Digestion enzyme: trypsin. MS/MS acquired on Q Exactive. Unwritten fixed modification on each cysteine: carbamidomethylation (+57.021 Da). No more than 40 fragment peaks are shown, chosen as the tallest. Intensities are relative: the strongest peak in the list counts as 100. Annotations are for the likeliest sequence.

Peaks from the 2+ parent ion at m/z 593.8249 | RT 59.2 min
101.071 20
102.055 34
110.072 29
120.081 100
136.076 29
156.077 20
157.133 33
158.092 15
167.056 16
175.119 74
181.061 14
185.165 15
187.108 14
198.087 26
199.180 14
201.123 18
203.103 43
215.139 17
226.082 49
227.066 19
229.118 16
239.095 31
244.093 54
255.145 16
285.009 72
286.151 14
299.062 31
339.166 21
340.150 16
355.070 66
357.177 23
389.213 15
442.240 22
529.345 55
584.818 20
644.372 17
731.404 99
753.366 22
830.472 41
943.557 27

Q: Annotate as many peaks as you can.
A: y1 +R (175.12), y4 +LLQ (529.35), y5 +D (644.37), y6 +S (731.40), y7 +V (830.47), y8 +L (943.56), b2 +QD (244.09), b3 +L (357.18), y1-NH3 (158.09), y2-NH3 (286.15), b2-H2O (226.08), b2-NH3 (227.07), b3-H2O (339.17), b3-NH3 (340.15), a1 (101.07), prec-H2O^2 (584.82), internal VS (187.11), internal DL-CO (201.12), internal DL (229.12)

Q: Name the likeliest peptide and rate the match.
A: QDLVSDLLQR (prob. 99%)

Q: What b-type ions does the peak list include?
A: b2 and b3.

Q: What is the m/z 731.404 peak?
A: The signal at m/z 731.404 is annotated y6: the last 6 residues (SDLLQR), charge 1+.

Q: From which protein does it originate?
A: Alpha-1,4 glucan phosphorylase (Synpcc7942_0244, Q31RP3), residues 765 to 774 (shared; other genes: 1).